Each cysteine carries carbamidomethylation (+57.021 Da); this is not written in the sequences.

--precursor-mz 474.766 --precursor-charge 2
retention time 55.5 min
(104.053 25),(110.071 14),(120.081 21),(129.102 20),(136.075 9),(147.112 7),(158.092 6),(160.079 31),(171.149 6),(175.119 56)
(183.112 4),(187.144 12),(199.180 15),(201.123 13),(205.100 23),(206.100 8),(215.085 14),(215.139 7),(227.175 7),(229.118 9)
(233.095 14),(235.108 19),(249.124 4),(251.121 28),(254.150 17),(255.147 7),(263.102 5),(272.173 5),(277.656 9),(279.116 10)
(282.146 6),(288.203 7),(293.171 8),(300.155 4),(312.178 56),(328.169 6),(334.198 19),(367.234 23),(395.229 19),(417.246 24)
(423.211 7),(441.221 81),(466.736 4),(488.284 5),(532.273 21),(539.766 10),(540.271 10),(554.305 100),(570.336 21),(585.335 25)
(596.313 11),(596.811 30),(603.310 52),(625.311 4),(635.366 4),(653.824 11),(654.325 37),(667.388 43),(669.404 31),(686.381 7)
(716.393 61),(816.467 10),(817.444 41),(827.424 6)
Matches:
#1 Q[Ammonia-loss]GILLEHR | fair, 70%
Observed mass: 947.517 Da
Fragment ions:
mz,ion
554.305,y4
441.221,y3
175.119,y1
312.178,y2
667.388,y5
367.234,a4
334.198,y5^2
395.229,b4
254.150,a3
110.071,immonium H
277.656,y4^2
423.211,y3-H2O
158.092,y1-NH3
282.146,b3

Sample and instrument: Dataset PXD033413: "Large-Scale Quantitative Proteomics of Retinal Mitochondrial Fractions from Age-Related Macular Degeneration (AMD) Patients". The origin of the sample is Homo sapiens. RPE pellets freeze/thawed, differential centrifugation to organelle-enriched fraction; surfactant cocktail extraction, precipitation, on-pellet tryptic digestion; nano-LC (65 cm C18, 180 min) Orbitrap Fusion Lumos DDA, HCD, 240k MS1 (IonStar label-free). Conditions of this sample: material: retinal pigment epithelium, organelle-enriched fraction; clinical group: no AMD (Minnesota Grading System stage 1). Enzymatic digestion was performed using trypsin. The data come from Orbitrap Fusion Lumos.